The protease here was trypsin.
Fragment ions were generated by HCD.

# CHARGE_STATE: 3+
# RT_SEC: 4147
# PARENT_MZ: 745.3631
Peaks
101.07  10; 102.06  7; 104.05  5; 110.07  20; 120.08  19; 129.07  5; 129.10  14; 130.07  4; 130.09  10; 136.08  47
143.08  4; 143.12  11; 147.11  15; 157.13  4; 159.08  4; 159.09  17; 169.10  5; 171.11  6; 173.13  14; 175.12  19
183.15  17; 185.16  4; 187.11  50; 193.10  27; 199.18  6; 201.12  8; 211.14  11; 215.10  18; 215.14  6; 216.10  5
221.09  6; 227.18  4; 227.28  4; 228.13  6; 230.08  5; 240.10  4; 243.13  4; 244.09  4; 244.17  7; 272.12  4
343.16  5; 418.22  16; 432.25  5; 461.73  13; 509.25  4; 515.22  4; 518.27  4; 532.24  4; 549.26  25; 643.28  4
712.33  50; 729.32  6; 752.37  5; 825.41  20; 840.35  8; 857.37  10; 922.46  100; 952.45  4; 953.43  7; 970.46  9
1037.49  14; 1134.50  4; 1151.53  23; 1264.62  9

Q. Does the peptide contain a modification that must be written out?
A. No modification to report.

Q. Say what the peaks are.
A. 175.12 -> y1 +R; 418.22 -> y3 +GW; 549.26 -> y4 +M; 712.33 -> y5 +Y; 825.41 -> y6 +L; 922.46 -> y7 +P; 461.73 -> y7++; 1037.49 -> y8 +D; 1151.53 -> y9 +N; 1264.62 -> y10 +L; 215.10 -> b2 +DV; 272.12 -> b3 +G; 729.32 -> b7; 857.37 -> b8 +Q; 970.46 -> b9 +L; 532.24 -> y4-NH3; 1134.50 -> y9-NH3; 840.35 -> b8-NH3; 952.45 -> b9-H2O; 953.43 -> b9-NH3; 187.11 -> a2; 159.08 -> int GT; 183.15 -> int PL-CO; 199.18 -> int LL-CO; 211.14 -> int PL; 216.10 -> int TN; 227.18 -> int LL; 228.13 -> int LN; 230.08 -> int ND; 343.16 -> int LND; 101.07 -> Q immonium; 104.05 -> M immonium; 136.08 -> Y immonium; 159.09 -> W immonium

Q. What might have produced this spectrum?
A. DVGTNNQQLLNDPLYMGWR
ID confidence: 0.99
Lower-ranked matches: none

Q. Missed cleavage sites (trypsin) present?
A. Zero.

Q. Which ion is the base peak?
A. The ion y7 gives the peak at m/z 922.46; it corresponds to the last 7 residues (PLYMGWR), charge 1+.

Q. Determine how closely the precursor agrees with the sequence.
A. The theoretical value, m/z 745.3601, yields a relative error of +4.0 ppm.

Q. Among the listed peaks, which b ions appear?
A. b2, b3, b7, b8 and b9.